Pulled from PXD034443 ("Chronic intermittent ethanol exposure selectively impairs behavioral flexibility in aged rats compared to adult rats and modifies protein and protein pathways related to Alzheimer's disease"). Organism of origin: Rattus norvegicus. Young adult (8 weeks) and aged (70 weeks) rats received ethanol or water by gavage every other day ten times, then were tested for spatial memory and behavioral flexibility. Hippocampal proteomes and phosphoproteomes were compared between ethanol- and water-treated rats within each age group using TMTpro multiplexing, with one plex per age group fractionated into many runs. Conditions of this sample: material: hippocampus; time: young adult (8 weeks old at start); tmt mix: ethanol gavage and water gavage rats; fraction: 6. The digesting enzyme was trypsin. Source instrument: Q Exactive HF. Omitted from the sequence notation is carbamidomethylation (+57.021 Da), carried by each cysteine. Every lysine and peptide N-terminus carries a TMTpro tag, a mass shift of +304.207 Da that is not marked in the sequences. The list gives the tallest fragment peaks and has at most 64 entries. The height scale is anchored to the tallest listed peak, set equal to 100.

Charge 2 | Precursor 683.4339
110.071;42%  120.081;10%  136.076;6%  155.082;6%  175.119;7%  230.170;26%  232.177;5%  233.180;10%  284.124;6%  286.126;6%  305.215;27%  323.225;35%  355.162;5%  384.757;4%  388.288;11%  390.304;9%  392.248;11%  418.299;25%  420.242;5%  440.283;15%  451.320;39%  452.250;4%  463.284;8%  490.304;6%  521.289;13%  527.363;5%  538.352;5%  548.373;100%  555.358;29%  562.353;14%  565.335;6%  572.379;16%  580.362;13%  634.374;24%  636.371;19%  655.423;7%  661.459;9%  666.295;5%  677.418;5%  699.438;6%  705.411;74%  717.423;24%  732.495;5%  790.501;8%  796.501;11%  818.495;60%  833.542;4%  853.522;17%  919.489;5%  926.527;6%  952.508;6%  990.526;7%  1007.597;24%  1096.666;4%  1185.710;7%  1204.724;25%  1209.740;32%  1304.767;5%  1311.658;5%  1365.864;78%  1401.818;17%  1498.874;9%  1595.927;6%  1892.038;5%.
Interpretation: SELAIPK (0.99)
Mods: only the fixed ones
Formula: C50[13C]14H110N10[15N]4O17
Precursor error: +0.6 ppm
Ions assigned: 451.320 is y1 +K; 548.373 is y2 +P; 661.459 is y3 +I; 732.495 is y4 +A; 392.248 is b1 +S; 521.289 is b2 +E; 634.374 is b3 +L; 705.411 is b4 +A; 818.495 is b5 +I; 677.418 is a4; 790.501 is a5; 1365.864 is prec; 305.215 is intact tag